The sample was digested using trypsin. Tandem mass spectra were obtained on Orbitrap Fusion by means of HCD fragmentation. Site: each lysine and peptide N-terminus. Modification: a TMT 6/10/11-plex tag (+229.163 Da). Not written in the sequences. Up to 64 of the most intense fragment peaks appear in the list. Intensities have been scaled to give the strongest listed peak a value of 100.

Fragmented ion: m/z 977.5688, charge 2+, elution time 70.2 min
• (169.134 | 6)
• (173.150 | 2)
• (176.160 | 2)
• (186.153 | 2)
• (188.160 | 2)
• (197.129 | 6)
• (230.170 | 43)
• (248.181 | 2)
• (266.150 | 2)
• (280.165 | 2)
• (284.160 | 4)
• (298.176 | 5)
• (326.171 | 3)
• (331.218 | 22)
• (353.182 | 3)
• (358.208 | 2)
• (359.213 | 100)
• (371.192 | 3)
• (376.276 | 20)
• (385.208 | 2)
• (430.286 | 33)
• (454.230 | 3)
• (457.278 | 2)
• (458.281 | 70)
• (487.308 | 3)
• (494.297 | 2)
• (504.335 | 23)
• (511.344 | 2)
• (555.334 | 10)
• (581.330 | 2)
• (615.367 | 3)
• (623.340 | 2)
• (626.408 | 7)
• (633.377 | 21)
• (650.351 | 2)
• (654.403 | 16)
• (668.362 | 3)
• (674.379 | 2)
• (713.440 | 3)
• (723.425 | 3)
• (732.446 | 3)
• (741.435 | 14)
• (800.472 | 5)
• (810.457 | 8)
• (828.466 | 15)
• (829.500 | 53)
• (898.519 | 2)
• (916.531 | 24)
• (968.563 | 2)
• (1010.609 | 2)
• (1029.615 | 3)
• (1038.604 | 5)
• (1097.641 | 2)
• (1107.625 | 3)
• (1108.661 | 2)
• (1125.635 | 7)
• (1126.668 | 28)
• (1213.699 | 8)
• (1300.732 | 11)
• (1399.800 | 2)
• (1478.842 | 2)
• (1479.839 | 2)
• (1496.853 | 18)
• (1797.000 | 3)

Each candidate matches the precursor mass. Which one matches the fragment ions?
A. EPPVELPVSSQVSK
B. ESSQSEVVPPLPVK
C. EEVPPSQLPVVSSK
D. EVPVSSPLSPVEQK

Candidate D, EVPVSSPLSPVEQK. The b and y ions that match come to 2 for A, 2 for B, 2 for C and 20 for D.

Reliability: confident, 99%
Interpreted peaks: b1+ at 359.213; b2+ at 458.281; y5+ at 829.500; cleaved tag at 230.170; a2+ at 430.286; y8+ at 1126.668; y6+ at 916.531; y2+ at 504.335; a1+ at 331.218; y3+ at 633.377; y1+ at 376.276; y12+ at 1496.853; b4+ at 654.403; b6+ at 828.466; b5+ at 741.435; y10+ at 1300.732; b3+ at 555.334; y9+ at 1213.699; b6-H2O+ at 810.457; a4+ at 626.408; b9+ at 1125.635; internal VP-CO at 169.134; internal VP at 197.129; b8+ at 1038.604; a6+ at 800.472; internal SPL at 298.176; internal PVS at 284.160; y2-NH3+ at 487.308; y7+ at 1029.615; internal PVSS at 371.192; a5+ at 713.440; b5-H2O+ at 723.425; y3-H2O+ at 615.367; internal PVEQ at 454.230; internal PVE at 326.171; b9-H2O+ at 1107.625; y4+ at 732.446; a8+ at 1010.609; internal SPL-H2O at 280.165; a9+ at 1097.641; y6-H2O+ at 898.519; internal SSPL at 385.208; y11+ at 1399.800; y12-NH3+ at 1479.839; internal PVS-H2O at 266.150; internal PVSSPL at 581.330; internal PLSPVE at 623.340; y8-H2O+ at 1108.661; y12-H2O+ at 1478.842; internal PLSPV at 494.297; precursor-H2O++ at 968.563